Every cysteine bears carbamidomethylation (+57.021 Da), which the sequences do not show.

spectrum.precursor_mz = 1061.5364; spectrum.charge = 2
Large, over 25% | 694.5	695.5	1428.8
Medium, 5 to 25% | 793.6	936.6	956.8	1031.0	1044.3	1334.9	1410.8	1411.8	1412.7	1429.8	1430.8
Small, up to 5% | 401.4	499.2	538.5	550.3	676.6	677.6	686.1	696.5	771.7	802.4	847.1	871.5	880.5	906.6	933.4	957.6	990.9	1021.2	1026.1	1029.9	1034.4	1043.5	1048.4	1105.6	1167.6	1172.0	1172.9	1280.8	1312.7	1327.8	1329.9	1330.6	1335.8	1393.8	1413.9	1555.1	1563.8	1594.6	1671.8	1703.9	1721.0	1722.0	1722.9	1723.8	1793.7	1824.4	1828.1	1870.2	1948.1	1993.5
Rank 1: SYIGM[Oxidation]GYYNTYVPPVILR, 99%
Modified residues: oxidation on M5; Elemental formula: C100H148N22O27S; Monoisotopic mass: 2121.0605 Da; Matched intensity: 72%; Bonds covered: 8 of 17; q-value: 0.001; Source protein: Glycine cleavage system P protein (D5086_0000191420, A0A4U5PQW8); Precursor neutral mass: 2121.058 Da; Order not fixed by the main ion series: S1-Y2, I3-Y7, N9-T10, P13-V15
Ion assignments:
401.4 → y3
694.5 → y6
793.6 → y7
956.8 → y8
1172.0 → y10
1334.9 → y11
936.6 → y16++
1329.9 → b11
1428.8 → b12
1722.0 → b15
1948.1 → b17
933.4 → b8-H2O
1048.4 → b9-NH3
1312.7 → b11-NH3
1410.8 → b12-H2O
1411.8 → b12-NH3
1703.9 → b15-H2O
695.5 → y6 isotope
957.6 → y8 isotope
1172.9 → y10 isotope
1335.8 → y11 isotope
1412.7 → b12-NH3 isotope
1429.8 → b12 isotope

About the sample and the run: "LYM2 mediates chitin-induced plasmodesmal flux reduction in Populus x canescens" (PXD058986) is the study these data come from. Sample source (organism): Populus tremula x Populus alba. The sample: strain: INRA 717-1B4; material: leaf; extract: chitin bead affinity pull-down, SDS-PAGE gel slice in-gel tryptic digest. Peptides were generated by digestion with trypsin. MS used: LTQ Orbitrap Velos. Fragment tolerance: 0.5 m/z.